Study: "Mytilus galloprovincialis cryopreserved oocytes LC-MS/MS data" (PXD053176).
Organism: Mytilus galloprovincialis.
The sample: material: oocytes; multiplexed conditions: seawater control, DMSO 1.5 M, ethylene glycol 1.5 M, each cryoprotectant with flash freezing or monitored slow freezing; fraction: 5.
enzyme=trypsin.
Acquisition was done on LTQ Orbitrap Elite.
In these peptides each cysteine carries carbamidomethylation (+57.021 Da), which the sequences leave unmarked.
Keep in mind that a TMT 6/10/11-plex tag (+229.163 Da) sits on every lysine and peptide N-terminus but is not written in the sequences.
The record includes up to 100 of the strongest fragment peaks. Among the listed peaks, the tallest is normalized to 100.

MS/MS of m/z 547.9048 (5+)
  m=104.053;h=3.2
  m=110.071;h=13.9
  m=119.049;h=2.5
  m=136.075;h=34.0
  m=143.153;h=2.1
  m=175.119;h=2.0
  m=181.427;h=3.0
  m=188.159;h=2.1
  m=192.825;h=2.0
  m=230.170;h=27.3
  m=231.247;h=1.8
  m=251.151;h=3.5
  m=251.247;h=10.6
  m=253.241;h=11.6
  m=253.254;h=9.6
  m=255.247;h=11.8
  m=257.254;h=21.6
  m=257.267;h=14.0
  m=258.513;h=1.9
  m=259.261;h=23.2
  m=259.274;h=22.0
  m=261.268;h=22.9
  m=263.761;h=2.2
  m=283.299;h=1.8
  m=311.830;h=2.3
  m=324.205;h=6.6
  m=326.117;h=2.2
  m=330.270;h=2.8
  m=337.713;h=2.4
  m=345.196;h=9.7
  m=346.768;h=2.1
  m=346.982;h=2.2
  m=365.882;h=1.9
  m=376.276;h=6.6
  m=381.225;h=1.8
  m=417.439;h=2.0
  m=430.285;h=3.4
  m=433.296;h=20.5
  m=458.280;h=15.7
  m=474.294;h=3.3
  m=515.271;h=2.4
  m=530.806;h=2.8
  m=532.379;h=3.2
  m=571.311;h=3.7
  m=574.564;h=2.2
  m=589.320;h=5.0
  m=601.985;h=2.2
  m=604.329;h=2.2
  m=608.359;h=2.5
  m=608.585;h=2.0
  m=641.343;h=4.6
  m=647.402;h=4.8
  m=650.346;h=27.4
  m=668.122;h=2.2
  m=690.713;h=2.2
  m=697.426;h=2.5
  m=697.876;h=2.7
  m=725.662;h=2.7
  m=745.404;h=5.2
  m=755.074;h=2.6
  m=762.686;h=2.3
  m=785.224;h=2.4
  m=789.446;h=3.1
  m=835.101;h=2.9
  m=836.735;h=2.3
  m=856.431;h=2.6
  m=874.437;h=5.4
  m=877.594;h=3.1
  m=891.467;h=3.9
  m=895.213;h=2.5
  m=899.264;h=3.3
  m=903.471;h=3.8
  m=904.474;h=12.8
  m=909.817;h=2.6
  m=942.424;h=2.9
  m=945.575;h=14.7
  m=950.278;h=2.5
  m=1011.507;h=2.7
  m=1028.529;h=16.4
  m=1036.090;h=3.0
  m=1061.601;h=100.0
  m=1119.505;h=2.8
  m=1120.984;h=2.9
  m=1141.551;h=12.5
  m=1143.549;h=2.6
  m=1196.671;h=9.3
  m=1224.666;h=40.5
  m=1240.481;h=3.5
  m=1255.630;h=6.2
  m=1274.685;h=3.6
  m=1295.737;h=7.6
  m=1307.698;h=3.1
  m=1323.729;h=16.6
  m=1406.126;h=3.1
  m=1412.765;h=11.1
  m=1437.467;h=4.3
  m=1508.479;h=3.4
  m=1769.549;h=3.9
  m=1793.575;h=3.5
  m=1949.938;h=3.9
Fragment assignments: 104.053 is immonium M, 110.071 is immonium H, 136.075 is immonium Y, 230.170 is cleaved tag, 251.151 is int LH, 324.205 is y3 2+, 345.196 is b1, 376.276 is y1, 430.285 is a2, 458.280 is b2, 532.379 is y2, 571.311 is y7 2+, 589.320 is b3, 604.329 is b6-NH3 2+, 641.343 is y9-H2O 2+, 647.402 is y3, 650.346 is y9 2+, 697.876 is y10-H2O 2+, 745.404 is y4-NH3, 874.437 is y5-NH3, 891.467 is y5, 1011.507 is y6-NH3, 1028.529 is y6, 1061.601 is b5, 1196.671 is a6, 1224.666 is b6, 1295.737 is a7, 1323.729 is b7, 1412.765 is y10
Possible peptides:
- DLMKDYVIGTLHEDDRK (confidence 0.99)
Elemental formula: C112[13C]12H202N27[15N]3O36S | Share of listed intensity explained: 52% | Backbone bonds with an ion: 13 of 16 | Residues the ladder does not order: K4-D5, G9-T10, E13-D14